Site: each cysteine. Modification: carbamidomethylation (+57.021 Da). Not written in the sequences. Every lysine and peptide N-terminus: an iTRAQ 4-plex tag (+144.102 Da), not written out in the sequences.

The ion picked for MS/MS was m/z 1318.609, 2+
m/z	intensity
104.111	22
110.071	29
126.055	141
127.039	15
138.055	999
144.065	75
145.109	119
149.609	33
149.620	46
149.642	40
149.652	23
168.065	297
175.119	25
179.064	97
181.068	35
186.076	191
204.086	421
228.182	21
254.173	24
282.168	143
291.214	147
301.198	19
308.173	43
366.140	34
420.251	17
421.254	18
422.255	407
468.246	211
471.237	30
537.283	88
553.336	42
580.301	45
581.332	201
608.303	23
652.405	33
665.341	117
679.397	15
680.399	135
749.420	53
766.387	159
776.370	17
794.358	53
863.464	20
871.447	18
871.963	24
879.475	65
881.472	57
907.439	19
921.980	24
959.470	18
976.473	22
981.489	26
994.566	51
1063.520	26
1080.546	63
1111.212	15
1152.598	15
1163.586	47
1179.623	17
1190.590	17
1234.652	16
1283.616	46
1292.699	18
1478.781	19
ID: unidentified
Precursor neutral mass: 2635.203 Da

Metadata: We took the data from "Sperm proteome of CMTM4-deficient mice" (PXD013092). The biological material was derived from Mus musculus. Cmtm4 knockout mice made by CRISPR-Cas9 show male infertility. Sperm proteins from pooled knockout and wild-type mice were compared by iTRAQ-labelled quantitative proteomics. The sample: material: sperm; itraq mix: Cmtm4 knockout and wild type. For digestion, trypsin was used. Mass spectrometer: Q Exactive.